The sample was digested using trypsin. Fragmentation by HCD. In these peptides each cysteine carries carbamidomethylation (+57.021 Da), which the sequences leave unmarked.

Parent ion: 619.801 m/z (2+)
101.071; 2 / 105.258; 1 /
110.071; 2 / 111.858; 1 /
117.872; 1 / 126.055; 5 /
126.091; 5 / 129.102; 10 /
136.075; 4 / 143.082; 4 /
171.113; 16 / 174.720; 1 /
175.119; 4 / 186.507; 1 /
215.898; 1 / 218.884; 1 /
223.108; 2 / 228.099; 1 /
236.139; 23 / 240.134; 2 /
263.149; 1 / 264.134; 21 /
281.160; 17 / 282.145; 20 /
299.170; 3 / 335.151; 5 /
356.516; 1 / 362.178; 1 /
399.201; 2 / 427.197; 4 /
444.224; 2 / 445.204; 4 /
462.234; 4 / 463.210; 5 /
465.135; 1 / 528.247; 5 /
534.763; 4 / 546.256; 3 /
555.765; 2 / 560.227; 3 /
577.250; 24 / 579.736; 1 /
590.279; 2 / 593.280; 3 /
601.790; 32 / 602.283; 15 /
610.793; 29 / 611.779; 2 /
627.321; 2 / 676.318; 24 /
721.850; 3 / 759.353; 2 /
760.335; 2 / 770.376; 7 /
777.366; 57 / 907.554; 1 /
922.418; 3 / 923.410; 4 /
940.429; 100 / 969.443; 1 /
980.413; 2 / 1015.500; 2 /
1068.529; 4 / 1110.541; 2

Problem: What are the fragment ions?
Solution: immonium Q at 101.071, immonium Y at 136.075, a1 at 143.082, y1 at 175.119, b2-H2O at 281.160, b4^2+ at 282.145, b2 at 299.170, y2 at 335.151, b3-H2O at 444.224, b3-NH3 at 445.204, b3 at 462.234, y3 at 463.210, y8^2+ at 534.763, b4-NH3 at 546.256, y4-NH3 at 560.227, y4 at 577.250, precursor-H2O^2+ at 610.793, y5 at 676.318, y6-NH3 at 760.335, y6 at 777.366, y7-H2O at 922.418, y7-NH3 at 923.410, y7 at 940.429, y8 at 1068.529

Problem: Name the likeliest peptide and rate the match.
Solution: [Acetyl]-QKYTVNQCR
Estimated confidence: 0.99
Alternatives: none close

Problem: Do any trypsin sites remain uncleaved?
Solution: Number missed: 1, directly after K2.